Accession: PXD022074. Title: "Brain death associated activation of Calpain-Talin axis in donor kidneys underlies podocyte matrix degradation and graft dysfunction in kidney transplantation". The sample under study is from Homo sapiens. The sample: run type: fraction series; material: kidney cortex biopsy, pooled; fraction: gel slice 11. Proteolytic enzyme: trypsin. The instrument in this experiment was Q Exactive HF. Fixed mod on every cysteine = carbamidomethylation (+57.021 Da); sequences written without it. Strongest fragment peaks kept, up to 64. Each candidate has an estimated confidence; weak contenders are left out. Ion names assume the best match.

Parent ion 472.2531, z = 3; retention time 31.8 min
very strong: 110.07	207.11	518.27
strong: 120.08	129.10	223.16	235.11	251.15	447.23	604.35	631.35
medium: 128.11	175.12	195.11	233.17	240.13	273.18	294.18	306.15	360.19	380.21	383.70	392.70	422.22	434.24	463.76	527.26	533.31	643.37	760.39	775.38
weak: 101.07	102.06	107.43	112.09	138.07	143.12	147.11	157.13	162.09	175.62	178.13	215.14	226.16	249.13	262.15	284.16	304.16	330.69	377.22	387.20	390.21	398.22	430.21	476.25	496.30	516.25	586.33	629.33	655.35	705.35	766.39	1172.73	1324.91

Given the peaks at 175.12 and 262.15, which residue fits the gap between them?
Measured gap 87.03 versus residue mass 87.03: a match to serine (S).

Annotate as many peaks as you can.
- 175.12: y1
- 262.15: y2
- 390.21: y3
- 447.23: y4
- 518.27: y5
- 631.35: y6
- 760.39: y7
- 251.15: b2
- 398.22: b3
- 527.26: b4
- 655.35: b5
- 392.70: b6(2+)
- 380.21: b3-18
- 766.39: b6-18
- 383.70: b6-18(2+)
- 476.25: b8-17(2+)
- 223.16: a2
- 101.07: immonium Q
- 102.06: immonium E
- 110.07: immonium H
- 112.09: immonium R-17
- 120.08: immonium F

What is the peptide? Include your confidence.
1) HLFEKELAGQSR (prob. 0.99)